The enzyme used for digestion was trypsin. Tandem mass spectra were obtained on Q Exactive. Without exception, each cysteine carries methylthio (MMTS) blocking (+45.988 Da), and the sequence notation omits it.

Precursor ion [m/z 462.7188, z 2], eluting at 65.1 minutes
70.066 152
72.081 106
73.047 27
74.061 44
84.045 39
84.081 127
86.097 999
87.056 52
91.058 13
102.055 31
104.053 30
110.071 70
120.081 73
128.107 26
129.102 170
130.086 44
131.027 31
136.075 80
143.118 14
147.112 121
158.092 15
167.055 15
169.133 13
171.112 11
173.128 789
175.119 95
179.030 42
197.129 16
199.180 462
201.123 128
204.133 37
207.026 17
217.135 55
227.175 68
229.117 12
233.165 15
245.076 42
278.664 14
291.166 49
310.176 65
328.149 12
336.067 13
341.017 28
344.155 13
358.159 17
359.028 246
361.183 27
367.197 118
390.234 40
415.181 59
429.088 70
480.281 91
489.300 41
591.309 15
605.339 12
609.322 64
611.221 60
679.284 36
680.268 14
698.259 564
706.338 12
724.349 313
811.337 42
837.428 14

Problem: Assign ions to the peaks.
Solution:
| m/z | ion |
|---|---|
| 86.097 | immonium L/I |
| 698.259 | y6 |
| 199.180 | a2 |
| 175.119 | y1 |
| 227.175 | b2 |
| 611.221 | y5 |
| 74.061 | immonium T |
| 811.337 | y7 |
| 84.045 | immonium E-H2O |
| 102.055 | immonium E |
| 361.183 | y3 |
| 158.092 | y1-NH3 |
| 344.155 | y3-NH3 |

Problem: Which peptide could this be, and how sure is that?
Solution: LISCTGER [0.98]

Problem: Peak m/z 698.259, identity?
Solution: m/z 698.259 is assigned as y6, that is, the last 6 residues (SCTGER), charge 1+.

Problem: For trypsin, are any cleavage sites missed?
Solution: None were missed.